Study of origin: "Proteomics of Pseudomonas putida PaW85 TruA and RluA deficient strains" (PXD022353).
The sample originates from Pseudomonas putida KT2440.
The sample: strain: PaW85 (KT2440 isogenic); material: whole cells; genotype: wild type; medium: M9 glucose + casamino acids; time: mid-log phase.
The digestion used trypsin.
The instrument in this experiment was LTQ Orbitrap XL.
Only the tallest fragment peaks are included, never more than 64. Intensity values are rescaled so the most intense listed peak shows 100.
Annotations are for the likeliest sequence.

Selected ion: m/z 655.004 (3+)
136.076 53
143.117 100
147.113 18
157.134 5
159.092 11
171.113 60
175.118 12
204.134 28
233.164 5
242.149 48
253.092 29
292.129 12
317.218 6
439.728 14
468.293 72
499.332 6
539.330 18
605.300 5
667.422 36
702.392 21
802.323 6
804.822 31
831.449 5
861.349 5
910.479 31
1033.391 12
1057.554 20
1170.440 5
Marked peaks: imm(Y) 136.076, y1 147.113, imm(W) 159.092, y2 204.134, b2 253.092, y3 317.218, b5-18 605.300, y8 910.479, y9 1057.554
Matches: {"HDIKEPWFTDTYLLGK": "strong, 90%"}
Explained intensity: 30%; Bond coverage: 6 of 15; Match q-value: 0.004; Protein: Multicopper oxidase (cumA, Q88P19); Position in protein: 416-431; Protein's organism: Pseudomonas putida; Observed mass: 1961.990 Da; Residues whose order the peaks leave open: H1-D2, I3-W7, T9-L13